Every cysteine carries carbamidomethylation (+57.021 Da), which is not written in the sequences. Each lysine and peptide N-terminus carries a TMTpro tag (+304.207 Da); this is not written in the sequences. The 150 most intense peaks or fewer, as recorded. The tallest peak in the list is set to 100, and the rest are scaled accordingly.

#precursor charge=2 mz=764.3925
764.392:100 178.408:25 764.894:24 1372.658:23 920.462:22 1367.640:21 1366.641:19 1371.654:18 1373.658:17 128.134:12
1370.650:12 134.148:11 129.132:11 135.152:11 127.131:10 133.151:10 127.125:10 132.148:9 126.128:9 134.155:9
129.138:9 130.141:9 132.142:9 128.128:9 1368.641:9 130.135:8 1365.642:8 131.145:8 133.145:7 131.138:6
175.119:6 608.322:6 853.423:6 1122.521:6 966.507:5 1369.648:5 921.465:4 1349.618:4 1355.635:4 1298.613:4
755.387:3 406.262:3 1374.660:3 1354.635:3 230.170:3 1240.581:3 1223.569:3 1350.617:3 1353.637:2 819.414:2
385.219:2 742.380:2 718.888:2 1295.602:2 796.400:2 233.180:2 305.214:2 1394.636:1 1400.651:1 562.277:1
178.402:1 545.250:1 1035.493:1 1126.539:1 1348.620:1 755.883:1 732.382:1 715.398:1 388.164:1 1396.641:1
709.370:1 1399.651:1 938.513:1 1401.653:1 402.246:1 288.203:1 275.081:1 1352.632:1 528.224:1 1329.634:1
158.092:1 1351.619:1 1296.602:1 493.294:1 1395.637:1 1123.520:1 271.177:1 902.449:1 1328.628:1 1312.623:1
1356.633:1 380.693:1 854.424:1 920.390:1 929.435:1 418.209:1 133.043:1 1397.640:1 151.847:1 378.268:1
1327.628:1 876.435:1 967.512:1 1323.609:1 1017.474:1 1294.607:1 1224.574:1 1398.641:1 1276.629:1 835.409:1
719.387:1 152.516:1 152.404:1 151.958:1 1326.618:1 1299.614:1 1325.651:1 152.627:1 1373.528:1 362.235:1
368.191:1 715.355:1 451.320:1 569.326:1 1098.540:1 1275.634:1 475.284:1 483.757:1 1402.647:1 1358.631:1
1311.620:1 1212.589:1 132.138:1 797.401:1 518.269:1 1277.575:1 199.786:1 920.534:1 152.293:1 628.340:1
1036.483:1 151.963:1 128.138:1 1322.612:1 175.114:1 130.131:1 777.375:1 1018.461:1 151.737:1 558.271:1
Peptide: TSDTSGICNLR (99%)
Modifications: only the fixed ones; Chemical formula: C55[13C]7H107N17[15N]2O23S; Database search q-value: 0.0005; From protein: Semaphorin-4C (SEMA4C, Q9C0C4); Peptide ends: one end was not made by the enzyme; Order taken from the database: none
Assigned peaks: y1 = 175.119, y2 = 288.203, y3 = 402.246, y4 = 562.277, y6 = 732.382, y7 = 819.414, y8 = 920.462, y9 = 1035.493, y10 = 1122.521, b1 = 406.262, b2 = 493.294, b3 = 608.322, b4 = 709.370, b5 = 796.400, b6 = 853.423, b7 = 966.507, b8 = 1126.539, b9 = 1240.581, y1-NH3 = 158.092, y2-NH3 = 271.177, y3-NH3 = 385.219, y4-NH3 = 545.250, y6-NH3 = 715.355, y8-H2O = 902.449, y9-H2O = 1017.474, y9-NH3 = 1018.461, b2-H2O = 475.284, b6-H2O = 835.409, a1 = 378.268, a7 = 938.513, a8 = 1098.540, a9 = 1212.589, precursor-H2O++ = 755.387, precursor++ = 764.392, internal-ICN = 388.164, imm. C(cam) = 133.043, cleaved tag = 305.214, reporter ion = 126.128, reporter ion = 127.125, reporter ion = 127.131, reporter ion = 128.128, reporter ion = 128.134, reporter ion = 128.138, reporter ion = 129.132, reporter ion = 129.138, reporter ion = 130.131, reporter ion = 130.135, reporter ion = 130.141, reporter ion = 131.138, reporter ion = 131.145, reporter ion = 132.138, reporter ion = 132.142, reporter ion = 132.148, reporter ion = 133.145, reporter ion = 133.151, reporter ion = 134.148, reporter ion = 134.155, reporter ion = 135.152, precursor-H2O++ M+1 = 755.883, precursor++ M+1 = 764.894, b5 M+1 = 797.401, b6 M+1 = 854.424, y8 M+1 = 921.465, b7 M+1 = 967.512, y10 M+1 = 1123.520

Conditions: Organism of origin: Homo sapiens. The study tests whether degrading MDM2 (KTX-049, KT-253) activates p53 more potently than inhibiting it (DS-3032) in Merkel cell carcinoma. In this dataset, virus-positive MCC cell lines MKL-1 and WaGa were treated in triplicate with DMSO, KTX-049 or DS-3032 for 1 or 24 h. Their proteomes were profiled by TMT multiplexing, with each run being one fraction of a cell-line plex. The protein sample was treated with trypsin for digestion. Note that the data were acquired on Orbitrap Fusion Lumos with HCD fragmentation.